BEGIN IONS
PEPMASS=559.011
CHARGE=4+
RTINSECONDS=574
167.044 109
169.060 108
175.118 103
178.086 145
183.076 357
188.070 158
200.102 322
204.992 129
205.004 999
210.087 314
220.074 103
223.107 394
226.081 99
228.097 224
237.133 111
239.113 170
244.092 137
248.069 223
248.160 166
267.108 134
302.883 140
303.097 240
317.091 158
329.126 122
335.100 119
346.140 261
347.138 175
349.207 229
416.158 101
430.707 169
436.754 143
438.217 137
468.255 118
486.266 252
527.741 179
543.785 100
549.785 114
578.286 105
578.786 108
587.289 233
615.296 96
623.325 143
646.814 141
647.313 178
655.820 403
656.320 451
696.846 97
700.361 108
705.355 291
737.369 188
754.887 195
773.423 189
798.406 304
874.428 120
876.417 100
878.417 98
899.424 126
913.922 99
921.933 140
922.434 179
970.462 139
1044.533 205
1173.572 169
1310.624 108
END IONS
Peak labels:
* 656.320 = y11^2 isotope
* 655.820 = y11^2
* 200.102 = a2
* 210.087 = b2-H2O
* 798.406 = y14^2
* 705.355 = y12^2
* 486.266 = y4
* 587.289 = y10^2
* 349.207 = y3
* 228.097 = b2
* 248.069 = int(SC(cam))
* 1044.533 = y9
* 754.887 = y13^2
* 737.369 = y6
* 922.434 = y16^2 isotope
* 647.313 = y11-NH3^2
* 347.138 = int(C(cam)SV)
* 239.113 = int(HT)
* 1173.572 = y10
* 248.160 = y2
* 317.091 = int(SC(cam)S-H2O)
* 623.325 = y5
* 646.814 = y11-H2O^2
* 921.933 = y16^2
* 267.108 = int(HE)
* 329.126 = int(C(cam)SV-H2O)
* 874.428 = y7
* 335.100 = int(SC(cam)S)
* 468.255 = y4-H2O
* 237.133 = int(VH)
* 578.786 = y10-H2O^2 isotope
* 1310.624 = y11
* 578.286 = y10-H2O^2
* 220.074 = int(SC(cam)-CO)
* 878.417 = y15^2
* 696.846 = y12-NH3^2
Likeliest peptide: (+26)-NSYSC(cam)SVVHEGLHNHHTTK (moderate, 80%)

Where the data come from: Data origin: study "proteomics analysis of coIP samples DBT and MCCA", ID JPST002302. The sample was prepared from Mus musculus. Experimental condition: treatment: anti-MCCA antibody pull-down. Cleavage enzyme: trypsin. Instrument and fragmentation method: Q Exactive, HCD.